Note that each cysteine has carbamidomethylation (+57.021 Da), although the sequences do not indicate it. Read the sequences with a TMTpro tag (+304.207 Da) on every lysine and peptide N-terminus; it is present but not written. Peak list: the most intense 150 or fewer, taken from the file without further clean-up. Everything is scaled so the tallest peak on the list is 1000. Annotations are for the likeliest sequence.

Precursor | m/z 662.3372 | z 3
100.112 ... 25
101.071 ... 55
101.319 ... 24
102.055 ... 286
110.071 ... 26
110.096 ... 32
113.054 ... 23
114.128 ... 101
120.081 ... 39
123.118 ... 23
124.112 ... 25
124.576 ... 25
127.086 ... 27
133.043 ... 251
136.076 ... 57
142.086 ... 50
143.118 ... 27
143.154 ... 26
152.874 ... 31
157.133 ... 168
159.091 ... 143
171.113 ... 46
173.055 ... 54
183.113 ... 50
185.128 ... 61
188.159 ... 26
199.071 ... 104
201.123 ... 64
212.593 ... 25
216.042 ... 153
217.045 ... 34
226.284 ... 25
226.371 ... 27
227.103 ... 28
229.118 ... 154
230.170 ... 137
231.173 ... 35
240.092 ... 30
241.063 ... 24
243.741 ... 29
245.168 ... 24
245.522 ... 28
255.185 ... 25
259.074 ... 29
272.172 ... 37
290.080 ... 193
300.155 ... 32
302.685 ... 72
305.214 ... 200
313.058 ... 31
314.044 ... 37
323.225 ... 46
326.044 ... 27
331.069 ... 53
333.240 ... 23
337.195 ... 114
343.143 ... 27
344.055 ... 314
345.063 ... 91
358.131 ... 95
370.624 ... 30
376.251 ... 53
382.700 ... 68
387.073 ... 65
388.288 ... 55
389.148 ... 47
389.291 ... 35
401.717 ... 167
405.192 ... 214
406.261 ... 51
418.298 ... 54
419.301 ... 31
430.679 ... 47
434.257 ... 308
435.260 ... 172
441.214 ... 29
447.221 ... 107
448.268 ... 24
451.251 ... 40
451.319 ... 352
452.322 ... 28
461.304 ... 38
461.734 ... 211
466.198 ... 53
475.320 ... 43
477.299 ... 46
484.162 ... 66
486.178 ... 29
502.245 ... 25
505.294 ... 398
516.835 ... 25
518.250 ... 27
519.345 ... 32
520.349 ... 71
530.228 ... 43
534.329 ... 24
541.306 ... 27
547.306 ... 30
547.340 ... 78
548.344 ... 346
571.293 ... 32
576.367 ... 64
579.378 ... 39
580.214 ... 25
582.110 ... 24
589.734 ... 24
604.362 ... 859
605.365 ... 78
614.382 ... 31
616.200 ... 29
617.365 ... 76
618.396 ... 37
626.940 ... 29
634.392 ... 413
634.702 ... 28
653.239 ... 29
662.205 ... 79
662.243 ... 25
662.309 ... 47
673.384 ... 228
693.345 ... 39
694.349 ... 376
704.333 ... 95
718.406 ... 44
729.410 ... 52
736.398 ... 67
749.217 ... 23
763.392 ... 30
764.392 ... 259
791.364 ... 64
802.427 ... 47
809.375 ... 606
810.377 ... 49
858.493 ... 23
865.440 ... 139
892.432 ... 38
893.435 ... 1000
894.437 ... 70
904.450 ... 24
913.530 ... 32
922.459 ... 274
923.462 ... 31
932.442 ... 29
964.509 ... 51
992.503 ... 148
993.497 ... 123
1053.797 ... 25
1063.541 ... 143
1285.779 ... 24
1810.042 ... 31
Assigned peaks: 451.319 y1 +K; 694.349 y2 +Y(+79.97); 809.375 y3 +D; 405.192 y3++; 922.459 y4 +L; 461.734 y4++; 434.257 b1 +E; 505.294 b2 +A; 604.362 b3 +V; 764.392 b4 +C; 893.435 b5 +E; 992.503 b6 +V; 1063.541 b7 +A; 791.364 y3-H2O; 904.450 y4-H2O; 406.261 a1; 477.299 a2; 576.367 a3; 736.398 a4; 865.440 a5; 964.509 a6; 143.118 internal AV-CO; 157.133 internal AL-CO; 171.113 internal AV; 185.128 internal AL; 201.123 internal EV-CO; 229.118 internal EV; 290.080 internal CE; 300.155 internal EVA; 389.148 internal VCE; 102.055 imm. E; 133.043 imm. C(cam); 136.076 imm. Y; 216.042 imm. Y(ph); 305.214 tag ion; 217.045 imm. Y(ph) 13C; 435.260 b1 13C; 452.322 y1 13C; 605.365 b3 13C; 810.377 y3 13C; 894.437 b5 13C; 923.462 y4 13C
Peptide matches:
1) EAVCEVALDY(+79.97)K (confidence 99%)
Intensity explained: 57%
Bond coverage: 10 of 10
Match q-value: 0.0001
Protein match: Spectrin beta chain, non-erythrocytic 1 (SPTBN1, Q01082)
Location: 2259-2269
Organism: Homo sapiens
Precursor neutral mass: 1983.990 Da
Order not fixed by the main ion series: none

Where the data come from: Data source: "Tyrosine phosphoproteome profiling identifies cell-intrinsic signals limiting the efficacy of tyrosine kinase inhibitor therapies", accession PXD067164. This one is from Homo sapiens. The sample was digested using trypsin. Fragmentation: HCD; instrument: Orbitrap Exploris 480.